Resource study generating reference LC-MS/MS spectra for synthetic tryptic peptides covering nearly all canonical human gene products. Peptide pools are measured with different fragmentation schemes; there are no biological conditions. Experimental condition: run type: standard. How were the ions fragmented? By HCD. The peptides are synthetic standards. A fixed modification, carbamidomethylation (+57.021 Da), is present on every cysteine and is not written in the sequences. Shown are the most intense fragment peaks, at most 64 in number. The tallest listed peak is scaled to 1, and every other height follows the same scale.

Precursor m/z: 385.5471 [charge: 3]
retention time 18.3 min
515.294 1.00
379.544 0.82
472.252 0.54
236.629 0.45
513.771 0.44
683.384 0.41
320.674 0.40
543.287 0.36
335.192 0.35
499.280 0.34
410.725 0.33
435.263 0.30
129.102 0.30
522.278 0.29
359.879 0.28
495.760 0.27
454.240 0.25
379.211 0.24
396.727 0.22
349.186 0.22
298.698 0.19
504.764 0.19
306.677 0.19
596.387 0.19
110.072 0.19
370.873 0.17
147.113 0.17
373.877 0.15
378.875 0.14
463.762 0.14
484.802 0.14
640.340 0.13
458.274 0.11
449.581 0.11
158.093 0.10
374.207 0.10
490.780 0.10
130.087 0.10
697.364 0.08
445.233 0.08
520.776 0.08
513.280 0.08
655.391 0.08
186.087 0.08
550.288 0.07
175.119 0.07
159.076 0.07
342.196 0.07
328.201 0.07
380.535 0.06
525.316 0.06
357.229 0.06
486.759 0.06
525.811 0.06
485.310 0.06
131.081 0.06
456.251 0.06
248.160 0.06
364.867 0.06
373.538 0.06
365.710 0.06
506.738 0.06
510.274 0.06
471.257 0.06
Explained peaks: {"imm(H)": 110.072, "y1-H2O": 129.102, "y1-NH3": 130.087, "int. TG-CO": 131.081, "y1": 147.113, "int. TG": 159.076, "y4++": 236.629, "y2": 248.160, "b6++": 306.677, "y6++": 320.674, "y3": 335.192, "b7++": 342.196, "y7++": 349.186, "precursor-H2O+++": 379.544, "b8++": 410.725, "b9-H2O++": 445.233, "b9++": 454.240, "y9++": 456.251, "b4": 458.274, "y4": 472.252, "b10-H2O++": 495.760, "b10++": 504.764, "b5": 515.294, "y5": 543.287, "y6": 640.340, "a7": 655.391, "b7": 683.384, "y7": 697.364}
Best candidate: SRLTGPAHSTK
ID confidence: 99%
Calculated monoisotopic mass: 1153.6204 Da
Precursor error: -0.8 ppm
Share of listed intensity explained: 60%
Cleavages seen: 8 of 10
Neutral mass: 1153.619 Da
Stretches of unproven order: S1-R2, L3-T4